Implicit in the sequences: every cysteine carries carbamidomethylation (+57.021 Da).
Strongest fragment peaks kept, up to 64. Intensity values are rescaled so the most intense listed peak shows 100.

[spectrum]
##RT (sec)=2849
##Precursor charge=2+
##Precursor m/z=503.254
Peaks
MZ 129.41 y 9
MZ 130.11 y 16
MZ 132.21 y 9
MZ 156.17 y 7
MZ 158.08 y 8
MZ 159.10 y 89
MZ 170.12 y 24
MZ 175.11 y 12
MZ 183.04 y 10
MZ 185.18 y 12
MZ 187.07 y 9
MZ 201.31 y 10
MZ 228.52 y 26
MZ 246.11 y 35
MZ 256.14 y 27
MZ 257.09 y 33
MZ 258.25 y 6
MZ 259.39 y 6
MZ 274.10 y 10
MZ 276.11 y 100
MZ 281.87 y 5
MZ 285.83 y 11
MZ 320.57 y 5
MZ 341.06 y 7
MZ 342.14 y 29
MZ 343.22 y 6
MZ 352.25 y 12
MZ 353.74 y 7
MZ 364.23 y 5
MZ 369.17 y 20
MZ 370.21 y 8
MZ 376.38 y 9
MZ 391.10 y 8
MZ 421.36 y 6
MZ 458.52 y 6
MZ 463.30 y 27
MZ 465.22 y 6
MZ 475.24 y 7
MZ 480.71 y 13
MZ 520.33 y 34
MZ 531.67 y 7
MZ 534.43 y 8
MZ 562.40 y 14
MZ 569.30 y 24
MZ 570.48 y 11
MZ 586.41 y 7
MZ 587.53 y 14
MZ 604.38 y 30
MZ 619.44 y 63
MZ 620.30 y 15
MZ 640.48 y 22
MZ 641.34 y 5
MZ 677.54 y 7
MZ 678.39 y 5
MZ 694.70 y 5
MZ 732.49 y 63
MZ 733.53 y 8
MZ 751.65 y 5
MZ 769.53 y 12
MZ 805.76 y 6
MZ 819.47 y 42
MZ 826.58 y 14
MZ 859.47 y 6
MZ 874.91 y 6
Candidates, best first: {"WSIVEDTR": 0.99}
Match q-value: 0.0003
Protein match: DNA-directed RNA polymerase subunit beta' (rpoC, A9W8N9)
Protein positions: 661-668
Species: Methylorubrum extorquens
Precursor neutral mass: 1004.493 Da
Order not fixed by the main ion series: none
Peak annotations: [(175.11, "y1+"), (276.11, "y2+"), (391.10, "y3+"), (520.33, "y4+"), (619.44, "y5+"), (732.49, "y6+"), (819.47, "y7+"), (274.10, "b2+"), (158.08, "y1-NH3+"), (256.14, "b2-H2O+"), (369.17, "b3-H2O+"), (246.11, "a2+"), (620.30, "y5+ isotope"), (733.53, "y6+ isotope")]

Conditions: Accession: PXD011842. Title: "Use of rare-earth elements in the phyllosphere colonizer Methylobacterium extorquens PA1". The sample material stems from Methylorubrum extorquens PA1. Sample details: strain: PA1; material: bacterial cells. Digest: trypsin. MS2 spectra: HCD, acquired on Orbitrap Fusion. Expect fragment mass errors of up to 0.5 m/z.